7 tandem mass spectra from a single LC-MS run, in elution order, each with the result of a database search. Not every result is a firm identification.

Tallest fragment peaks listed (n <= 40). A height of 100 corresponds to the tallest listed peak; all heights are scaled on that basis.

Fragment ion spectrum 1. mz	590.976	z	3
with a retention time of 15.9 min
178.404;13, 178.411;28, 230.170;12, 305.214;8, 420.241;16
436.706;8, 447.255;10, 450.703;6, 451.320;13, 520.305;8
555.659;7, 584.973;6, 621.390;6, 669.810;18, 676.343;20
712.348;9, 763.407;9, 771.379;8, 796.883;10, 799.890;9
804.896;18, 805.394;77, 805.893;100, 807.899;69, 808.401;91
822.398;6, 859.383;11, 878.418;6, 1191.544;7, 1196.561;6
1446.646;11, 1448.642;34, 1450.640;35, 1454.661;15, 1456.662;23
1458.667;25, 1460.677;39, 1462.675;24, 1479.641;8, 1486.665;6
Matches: no confident match
Measured neutral mass: 1769.906 Da

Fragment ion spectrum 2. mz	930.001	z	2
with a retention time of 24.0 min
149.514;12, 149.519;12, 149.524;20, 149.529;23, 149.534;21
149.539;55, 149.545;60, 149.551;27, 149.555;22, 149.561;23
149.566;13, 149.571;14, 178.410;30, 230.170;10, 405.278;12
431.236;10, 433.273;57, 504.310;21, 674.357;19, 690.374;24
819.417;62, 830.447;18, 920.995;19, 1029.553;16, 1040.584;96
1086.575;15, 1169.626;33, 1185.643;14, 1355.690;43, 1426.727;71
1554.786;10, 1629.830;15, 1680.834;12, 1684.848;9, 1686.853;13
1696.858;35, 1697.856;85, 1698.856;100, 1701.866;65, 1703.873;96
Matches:
- (tmtpro)-QAGEEPLGVGSVAAGGR	99%
Formula: C72[13C]7H132N22[15N]2O27
Share of listed intensity explained: 40%
Measured neutral mass: 1857.987 Da
Peptide ends: one end was not made by the enzyme
Ions assigned: 405.278: a1, 431.236: y5, 433.273: b1, 504.310: b2, 674.357: y8, 690.374: b4, 819.417: b5, 830.447: y10, 920.995: parent-H2O^2, 1029.553: b7, 1040.584: y12, 1086.575: b8, 1169.626: y13, 1185.643: b9, 1355.690: y15, 1426.727: y16

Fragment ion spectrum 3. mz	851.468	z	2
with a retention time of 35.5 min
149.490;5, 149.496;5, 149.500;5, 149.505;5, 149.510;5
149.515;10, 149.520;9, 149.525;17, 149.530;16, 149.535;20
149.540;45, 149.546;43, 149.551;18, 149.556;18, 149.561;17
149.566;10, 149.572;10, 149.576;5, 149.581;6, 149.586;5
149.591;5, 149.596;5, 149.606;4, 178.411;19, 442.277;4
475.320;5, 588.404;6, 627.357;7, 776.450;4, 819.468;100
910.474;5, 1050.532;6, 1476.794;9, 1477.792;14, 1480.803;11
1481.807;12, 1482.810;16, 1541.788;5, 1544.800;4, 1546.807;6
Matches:
- (tmtpro)-GLLGM(ox)GPEGQPLGR	80%
Measured neutral mass: 1700.921 Da
Ions assigned: 442.277: y4, 475.320: b2, 588.404: b3, 627.357: y6, 819.468: parent-CH4SO^2, 910.474: y9, 1050.532: y11-CH4SO

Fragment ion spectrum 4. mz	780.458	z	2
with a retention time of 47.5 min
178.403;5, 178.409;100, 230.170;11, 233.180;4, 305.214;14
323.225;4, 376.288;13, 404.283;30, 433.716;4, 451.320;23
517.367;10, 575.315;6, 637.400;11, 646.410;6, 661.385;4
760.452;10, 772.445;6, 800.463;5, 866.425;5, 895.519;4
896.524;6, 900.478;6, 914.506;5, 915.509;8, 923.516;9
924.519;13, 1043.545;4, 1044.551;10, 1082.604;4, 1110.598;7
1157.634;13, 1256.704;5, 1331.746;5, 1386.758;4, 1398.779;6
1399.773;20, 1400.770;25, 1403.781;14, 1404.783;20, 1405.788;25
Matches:
- (tmtpro)-VIENYWK(tmtpro)	99%
Formula: C62[13C]14H116N12[15N]4O18
Share of listed intensity explained: 30%
Measured neutral mass: 1558.901 Da
Peptide ends: one end was not made by the enzyme
Ions assigned: 305.214: cleaved tag, 376.288: a1, 404.283: b1, 451.320: y1, 517.367: b2, 637.400: y2, 646.410: b3, 760.452: b4, 800.463: y3, 895.519: a5, 914.506: y4, 923.516: b5, 1043.545: y5

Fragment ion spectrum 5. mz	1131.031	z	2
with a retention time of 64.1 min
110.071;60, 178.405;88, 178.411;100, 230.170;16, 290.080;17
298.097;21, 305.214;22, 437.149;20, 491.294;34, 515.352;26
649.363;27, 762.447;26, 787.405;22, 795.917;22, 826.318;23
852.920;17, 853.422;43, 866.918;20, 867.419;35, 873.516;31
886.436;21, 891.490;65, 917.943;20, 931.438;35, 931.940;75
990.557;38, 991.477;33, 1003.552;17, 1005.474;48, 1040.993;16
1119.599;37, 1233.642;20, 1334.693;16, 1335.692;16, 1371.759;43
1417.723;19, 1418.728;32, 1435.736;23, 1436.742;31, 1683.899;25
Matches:
- (tmtpro)-WGTIEVENTTHC(cam)EFAY	99%
Formula: C95[13C]7H146N22[15N]2O32S
Share of listed intensity explained: 52%
Measured neutral mass: 2260.047 Da
Peptide ends: one end was not made by the enzyme
Ions assigned: 110.071: imm. H, 305.214: cleaved tag, 437.149: int C(cam)EF, 491.294: b1, 649.363: b3, 762.447: b4, 826.318: y6, 866.918: b12^2, 867.419: b12^2 isotope, 891.490: b5, 931.438: b13^2, 931.940: b13^2 isotope, 990.557: b6, 1119.599: b7, 1233.642: b8, 1334.693: b9, 1335.692: b9 isotope, 1417.723: b10-H2O, 1418.728: b10-H2O isotope, 1435.736: b10, 1436.742: b10 isotope

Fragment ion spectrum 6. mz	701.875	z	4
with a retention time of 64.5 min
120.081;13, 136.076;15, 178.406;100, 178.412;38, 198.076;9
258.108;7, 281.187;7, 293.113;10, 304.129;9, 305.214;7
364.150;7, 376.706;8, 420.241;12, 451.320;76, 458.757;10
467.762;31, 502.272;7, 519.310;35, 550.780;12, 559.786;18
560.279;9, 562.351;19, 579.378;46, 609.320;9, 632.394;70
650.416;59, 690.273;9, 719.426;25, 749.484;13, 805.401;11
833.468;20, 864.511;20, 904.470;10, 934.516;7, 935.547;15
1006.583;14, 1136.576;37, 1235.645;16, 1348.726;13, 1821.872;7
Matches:
- (tmtpro)-DVISNTSDVIGTC(cam)EAADVAQK(tmtpro) at M+3	90%
Formula: C105[13C]14H199N27[15N]4O43S
Share of listed intensity explained: 60%
Measured neutral mass: 2803.471 Da (M+3 peak)
Ions assigned: 258.108: int AAD, 305.214: cleaved tag, 420.241: b1, 451.320: y1, 519.310: b2, 562.351: y2-NH3, 579.378: y2, 632.394: b3, 650.416: y3, 719.426: b4, 749.484: y4, 833.468: b5, 864.511: y5, 934.516: b6, 935.547: y6, 1006.583: y7, 1136.576: b8, 1235.645: b9, 1348.726: b10

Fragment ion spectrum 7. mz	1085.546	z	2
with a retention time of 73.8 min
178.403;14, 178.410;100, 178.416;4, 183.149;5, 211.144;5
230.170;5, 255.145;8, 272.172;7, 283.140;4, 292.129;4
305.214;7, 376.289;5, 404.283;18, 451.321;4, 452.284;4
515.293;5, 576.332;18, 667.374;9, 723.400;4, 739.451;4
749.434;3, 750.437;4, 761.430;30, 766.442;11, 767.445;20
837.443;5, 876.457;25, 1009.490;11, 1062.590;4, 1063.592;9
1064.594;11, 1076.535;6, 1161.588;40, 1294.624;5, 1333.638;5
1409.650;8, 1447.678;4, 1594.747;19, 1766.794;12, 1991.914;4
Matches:
- (tmtpro)-VGDFNGDGIDDFVSGVPR	99%
Formula: C89[13C]7H145N23[15N]2O32
Share of listed intensity explained: 52%
Measured neutral mass: 2169.077 Da
Peptide ends: one end was not made by the enzyme
Ions assigned: 255.145: y2-NH3, 272.172: y2, 305.214: cleaved tag, 376.289: a1, 404.283: b1, 515.293: y5, 576.332: b3, 723.400: b4, 761.430: y7, 837.443: b5, 876.457: y8, 1009.490: b7, 1076.535: parent-H2O^2, 1161.588: y11, 1294.624: b10, 1333.638: y13, 1409.650: b11, 1447.678: y14, 1594.747: y15, 1766.794: y17

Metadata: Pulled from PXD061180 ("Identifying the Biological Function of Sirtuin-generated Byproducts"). Sampled organism(s): Homo sapiens. The sample: strain: HCT116; material: cell lysate; extract: soluble fraction after 48-58 °C heat gradient; multiplexed treatments: water control, O-acetyl-ADP-ribose, ADP-ribose, nicotinamide, NAD, AMP (1 mM each). Proteins were cut into peptides with trypsin. Recorded with HCD fragmentation (instrument: Orbitrap Fusion Lumos).